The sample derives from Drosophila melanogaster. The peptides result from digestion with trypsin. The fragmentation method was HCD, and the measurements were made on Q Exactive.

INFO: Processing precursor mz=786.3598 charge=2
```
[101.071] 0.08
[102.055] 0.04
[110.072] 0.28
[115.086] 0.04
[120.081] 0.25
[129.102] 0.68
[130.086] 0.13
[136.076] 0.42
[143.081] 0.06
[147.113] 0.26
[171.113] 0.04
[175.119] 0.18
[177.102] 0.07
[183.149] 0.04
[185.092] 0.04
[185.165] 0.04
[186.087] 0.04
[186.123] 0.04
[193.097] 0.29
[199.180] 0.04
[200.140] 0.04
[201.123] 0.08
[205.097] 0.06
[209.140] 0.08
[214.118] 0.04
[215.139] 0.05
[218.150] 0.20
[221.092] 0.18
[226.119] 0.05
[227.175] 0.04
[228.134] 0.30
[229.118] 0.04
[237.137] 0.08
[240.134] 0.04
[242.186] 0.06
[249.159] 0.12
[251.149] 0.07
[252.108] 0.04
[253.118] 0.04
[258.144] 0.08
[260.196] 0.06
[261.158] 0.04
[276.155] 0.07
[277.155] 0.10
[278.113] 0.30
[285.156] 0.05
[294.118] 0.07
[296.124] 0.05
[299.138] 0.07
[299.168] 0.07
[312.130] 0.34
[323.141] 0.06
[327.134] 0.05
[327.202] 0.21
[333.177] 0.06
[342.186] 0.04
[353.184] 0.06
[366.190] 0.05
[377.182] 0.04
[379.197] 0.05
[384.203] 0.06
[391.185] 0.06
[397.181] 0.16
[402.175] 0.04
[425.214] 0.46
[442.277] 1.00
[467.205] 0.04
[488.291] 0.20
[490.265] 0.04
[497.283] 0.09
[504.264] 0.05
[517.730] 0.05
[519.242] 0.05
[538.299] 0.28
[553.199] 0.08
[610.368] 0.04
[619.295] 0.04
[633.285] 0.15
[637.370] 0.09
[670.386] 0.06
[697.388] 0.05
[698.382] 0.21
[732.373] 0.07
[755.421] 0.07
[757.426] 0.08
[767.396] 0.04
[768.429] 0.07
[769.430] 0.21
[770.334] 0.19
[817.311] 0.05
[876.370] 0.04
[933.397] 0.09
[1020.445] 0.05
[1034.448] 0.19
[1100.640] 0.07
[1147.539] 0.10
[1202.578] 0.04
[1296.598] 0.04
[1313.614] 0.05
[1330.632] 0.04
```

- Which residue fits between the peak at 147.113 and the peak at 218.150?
  The spacing of 71.037 matches alanine (A), whose residue mass is 71.037.

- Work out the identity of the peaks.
  m/z 147.113: y1 +K
m/z 218.150: y2 +A
m/z 333.177: y3 +D
m/z 519.242: y5 +AD
m/z 633.285: y6 +N
m/z 770.334: y7 +H
m/z 933.397: y8 +Y
m/z 467.205: y8(2+)
m/z 1034.448: y9 +T
m/z 517.730: y9(2+)
m/z 1147.539: y10 +I
m/z 221.092: b2 +GY
m/z 278.113: b3 +G
m/z 129.102: y1-H2O
m/z 130.086: y1-NH3
m/z 200.140: y2-H2O
m/z 201.123: y2-NH3
m/z 193.097: a2
m/z 402.175: int(TYH)
m/z 110.072: H immonium
m/z 120.081: F immonium
m/z 136.076: Y immonium

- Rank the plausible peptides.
  GYGFITYHNADDAK [99%]

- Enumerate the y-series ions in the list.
  y1, y2, y3, y5, y6, y7, y8, y9 and y10.